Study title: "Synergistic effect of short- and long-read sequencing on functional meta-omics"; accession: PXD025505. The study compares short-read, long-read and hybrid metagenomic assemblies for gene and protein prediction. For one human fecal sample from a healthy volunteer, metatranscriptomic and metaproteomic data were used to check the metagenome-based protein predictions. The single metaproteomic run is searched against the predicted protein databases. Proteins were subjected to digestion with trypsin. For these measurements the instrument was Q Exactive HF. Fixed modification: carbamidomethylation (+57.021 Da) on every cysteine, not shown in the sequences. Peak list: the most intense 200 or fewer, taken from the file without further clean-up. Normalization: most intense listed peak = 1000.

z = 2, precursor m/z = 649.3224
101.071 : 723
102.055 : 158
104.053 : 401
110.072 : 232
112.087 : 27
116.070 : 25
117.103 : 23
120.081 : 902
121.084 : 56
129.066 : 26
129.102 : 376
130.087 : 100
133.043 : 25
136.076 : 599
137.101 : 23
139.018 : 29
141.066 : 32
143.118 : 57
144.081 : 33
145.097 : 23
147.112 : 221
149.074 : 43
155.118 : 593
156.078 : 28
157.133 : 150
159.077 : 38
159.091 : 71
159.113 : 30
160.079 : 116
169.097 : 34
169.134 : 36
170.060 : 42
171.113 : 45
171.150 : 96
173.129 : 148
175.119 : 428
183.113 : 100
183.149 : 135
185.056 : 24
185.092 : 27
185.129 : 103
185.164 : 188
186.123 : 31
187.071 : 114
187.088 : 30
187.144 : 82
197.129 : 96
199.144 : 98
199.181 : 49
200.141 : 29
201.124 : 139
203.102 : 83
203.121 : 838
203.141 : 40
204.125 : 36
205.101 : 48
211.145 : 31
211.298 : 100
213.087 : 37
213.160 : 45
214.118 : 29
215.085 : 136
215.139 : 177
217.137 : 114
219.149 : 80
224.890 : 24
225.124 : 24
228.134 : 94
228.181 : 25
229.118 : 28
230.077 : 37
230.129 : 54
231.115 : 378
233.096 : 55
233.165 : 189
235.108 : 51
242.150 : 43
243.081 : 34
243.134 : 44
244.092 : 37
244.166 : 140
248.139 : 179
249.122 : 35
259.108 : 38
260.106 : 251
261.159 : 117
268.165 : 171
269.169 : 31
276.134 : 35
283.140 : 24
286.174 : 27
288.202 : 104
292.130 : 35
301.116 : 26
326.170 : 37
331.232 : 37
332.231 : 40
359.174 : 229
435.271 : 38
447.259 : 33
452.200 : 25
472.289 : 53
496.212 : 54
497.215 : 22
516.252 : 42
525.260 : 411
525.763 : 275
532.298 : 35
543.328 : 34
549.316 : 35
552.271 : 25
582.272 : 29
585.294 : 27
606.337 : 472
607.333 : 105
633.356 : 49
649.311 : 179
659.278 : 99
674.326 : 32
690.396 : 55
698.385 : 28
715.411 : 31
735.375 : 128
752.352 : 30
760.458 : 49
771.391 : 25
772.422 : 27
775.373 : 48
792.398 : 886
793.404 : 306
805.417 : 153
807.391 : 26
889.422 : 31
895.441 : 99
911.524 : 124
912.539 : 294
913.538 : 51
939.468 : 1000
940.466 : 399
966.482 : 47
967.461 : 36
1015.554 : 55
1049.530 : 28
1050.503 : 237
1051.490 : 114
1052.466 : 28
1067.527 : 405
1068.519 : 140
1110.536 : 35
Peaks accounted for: 939.468 is y8, 120.081 is imm(F), 792.398 is y7, 203.121 is a2, 101.071 is imm(Q), 606.337 is y5, 175.119 is y1, 525.260 is y9-H2O++, 1067.527 is y9, 104.053 is imm(M), 940.466 is y8 iso1, 231.115 is b2, 793.404 is y7 iso1, 525.763 is y9-H2O++ iso1, 260.106 is int. MQ, 1050.503 is y9-NH3, 359.174 is b3, 233.165 is int. FL-CO, 248.139 is int. QF-CO, 102.055 is imm(E), 735.375 is y6, 261.159 is int. FL, 187.071 is int. GE, 288.202 is y2, 121.084 is imm(F) iso1, 775.373 is y7-NH3, 435.271 is y3, 159.077 is int. GE-CO, 244.092 is int. GEG, 204.125 is a2 iso1, 276.134 is int. QF, 549.316 is y4, 112.087 is imm(R-NH3), 301.116 is int. EGN
Rank 1: VMQFGEGNFLR
Estimated confidence: 0.99
PTMs: none
Precursor mass error: +1.4 ppm
Bonds covered: 9 of 10
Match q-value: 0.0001
Observed mass: 1296.630 Da